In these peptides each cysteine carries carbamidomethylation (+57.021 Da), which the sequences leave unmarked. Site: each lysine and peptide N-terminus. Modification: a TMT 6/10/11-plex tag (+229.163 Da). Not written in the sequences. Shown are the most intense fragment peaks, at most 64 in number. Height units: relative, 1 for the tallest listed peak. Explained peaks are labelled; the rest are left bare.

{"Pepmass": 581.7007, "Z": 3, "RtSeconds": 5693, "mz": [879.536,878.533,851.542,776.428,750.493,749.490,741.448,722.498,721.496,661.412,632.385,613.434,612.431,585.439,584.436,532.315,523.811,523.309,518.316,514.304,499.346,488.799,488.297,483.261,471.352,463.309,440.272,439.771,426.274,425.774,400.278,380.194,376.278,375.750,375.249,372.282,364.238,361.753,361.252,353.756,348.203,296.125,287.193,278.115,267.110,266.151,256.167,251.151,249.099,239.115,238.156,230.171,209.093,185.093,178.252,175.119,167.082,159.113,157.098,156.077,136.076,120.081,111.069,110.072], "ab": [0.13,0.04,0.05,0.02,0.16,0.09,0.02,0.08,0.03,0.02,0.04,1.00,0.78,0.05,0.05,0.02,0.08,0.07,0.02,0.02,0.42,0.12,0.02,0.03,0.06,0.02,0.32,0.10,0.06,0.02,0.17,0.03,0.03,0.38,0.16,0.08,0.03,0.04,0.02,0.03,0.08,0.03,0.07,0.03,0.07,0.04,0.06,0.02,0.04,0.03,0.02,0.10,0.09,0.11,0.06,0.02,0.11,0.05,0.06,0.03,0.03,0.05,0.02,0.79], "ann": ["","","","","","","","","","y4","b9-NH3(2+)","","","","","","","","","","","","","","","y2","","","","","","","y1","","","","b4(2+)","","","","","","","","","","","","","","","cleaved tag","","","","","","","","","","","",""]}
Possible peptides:
  RLIDILEPTSK: 98%
Mods: only the fixed ones; Chemical formula: C73[13C]8H141N17[15N]2O22; Calculated monoisotopic mass: 1742.0708 Da; Precursor error: +5.4 ppm; Matched intensity: 4%; Cleavages seen: 4 of 10; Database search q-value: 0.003; Protein match: Small ribosomal subunit protein uS10 (rpsJ, B8G1W5); Location: 72-82; Taxon: Desulfitobacterium hafniense; Neutral mass: 1742.080 Da; Residues the ladder does not order: R1-D4, I5-E7, P8-T9

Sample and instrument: The sample derives from Desulfitobacterium hafniense DCB-2. Recorded for this sample: strain: DCB-2; material: cells; extract: OFF-Gel peptide fraction; fraction: 05. Digestion enzyme: trypsin. Mass spectrometer Orbitrap Fusion Lumos, fragmentation HCD.